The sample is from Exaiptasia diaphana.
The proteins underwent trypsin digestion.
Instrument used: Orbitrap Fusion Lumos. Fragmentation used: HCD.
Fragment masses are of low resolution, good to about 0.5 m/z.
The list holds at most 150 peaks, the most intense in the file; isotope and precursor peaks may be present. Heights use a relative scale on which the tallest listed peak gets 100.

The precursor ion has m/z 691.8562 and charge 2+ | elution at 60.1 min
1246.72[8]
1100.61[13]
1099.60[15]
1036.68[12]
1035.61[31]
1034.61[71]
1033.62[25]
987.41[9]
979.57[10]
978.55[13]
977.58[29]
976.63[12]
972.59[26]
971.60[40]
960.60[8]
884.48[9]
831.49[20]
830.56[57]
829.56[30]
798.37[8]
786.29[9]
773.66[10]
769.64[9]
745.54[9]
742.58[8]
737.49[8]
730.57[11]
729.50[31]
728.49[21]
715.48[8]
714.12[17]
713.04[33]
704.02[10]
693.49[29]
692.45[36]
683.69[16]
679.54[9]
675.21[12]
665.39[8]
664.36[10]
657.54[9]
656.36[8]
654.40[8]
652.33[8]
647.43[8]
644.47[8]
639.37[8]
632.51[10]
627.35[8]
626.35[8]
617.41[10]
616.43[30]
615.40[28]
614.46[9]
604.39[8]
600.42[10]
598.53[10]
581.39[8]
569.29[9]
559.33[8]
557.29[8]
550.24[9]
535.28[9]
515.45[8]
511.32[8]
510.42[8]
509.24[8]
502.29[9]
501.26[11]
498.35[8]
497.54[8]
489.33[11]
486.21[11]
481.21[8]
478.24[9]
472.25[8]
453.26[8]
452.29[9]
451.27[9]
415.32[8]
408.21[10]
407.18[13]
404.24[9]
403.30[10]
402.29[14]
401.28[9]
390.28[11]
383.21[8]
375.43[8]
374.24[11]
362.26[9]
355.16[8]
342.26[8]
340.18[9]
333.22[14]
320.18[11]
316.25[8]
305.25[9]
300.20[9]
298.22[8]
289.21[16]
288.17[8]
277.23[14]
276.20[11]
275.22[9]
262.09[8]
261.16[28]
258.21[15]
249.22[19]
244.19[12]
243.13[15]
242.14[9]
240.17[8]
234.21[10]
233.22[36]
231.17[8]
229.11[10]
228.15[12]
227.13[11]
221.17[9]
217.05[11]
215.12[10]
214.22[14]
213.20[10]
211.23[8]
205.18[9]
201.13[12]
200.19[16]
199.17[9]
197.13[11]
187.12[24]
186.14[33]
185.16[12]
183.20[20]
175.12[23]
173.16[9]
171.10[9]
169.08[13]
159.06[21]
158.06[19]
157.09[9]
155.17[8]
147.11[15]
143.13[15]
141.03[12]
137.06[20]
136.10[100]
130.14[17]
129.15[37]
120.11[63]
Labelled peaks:
175.12	y1
289.21	y2
402.29	y3
501.26	y4
615.40	y5
728.49	y6
829.56	y7
976.63	y8
1033.62	y9
187.12	b2
407.18	b4
169.08	b2-H2O
159.06	a2
120.11	F immonium
136.10	Y immonium
Interpretation: DAYGFTINVINR (99%)
PTMs: none; Molecular formula: C62H95N17O19; Monoisotopic mass: 1381.6990 Da; Mass error: -0.8 ppm; Explained intensity: 19%; Residues the ladder does not order: D1-A2